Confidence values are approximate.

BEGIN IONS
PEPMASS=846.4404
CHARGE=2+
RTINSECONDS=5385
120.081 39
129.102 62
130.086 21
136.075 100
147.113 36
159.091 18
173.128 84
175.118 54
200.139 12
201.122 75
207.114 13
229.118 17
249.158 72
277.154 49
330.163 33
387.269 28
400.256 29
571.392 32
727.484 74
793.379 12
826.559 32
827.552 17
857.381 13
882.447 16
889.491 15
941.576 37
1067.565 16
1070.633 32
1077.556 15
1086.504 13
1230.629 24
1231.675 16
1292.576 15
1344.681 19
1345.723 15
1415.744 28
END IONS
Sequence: LYANC[+57.0215]EDVGVAILVR - confident, 99%
Mods: carbamidomethylation on C5 | Formula: C74H122N20O23S | Precursor neutral mass: 1690.866 Da | Order not shown by the fragments: L1-Y2, G9-V10, A11-I12, L13-V14
Matched peaks:
- imm(Y), 136.075
- y7, 727.484
- a2, 249.158
- y1, 175.118
- b2, 277.154
- y9, 941.576
- y8, 826.559
- y10, 1070.633
- y5, 571.392
- y13, 1415.744
- y3, 387.269
- y11, 1230.629
- y12, 1344.681

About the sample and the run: Organism of origin: Rattus norvegicus. The study asks how sympathetic neurons affect cardiomyocyte network dynamics and conduction, using neonatal rat cardiomyocyte monocultures and sympathetic stellate neuron–cardiomyocyte co-cultures. Label-free proteomics compared co-cultures with myocyte monocultures. Only the co-culture runs are in this set. Proteins were proteolysed with trypsin. What were the spectra measured on? Q Exactive.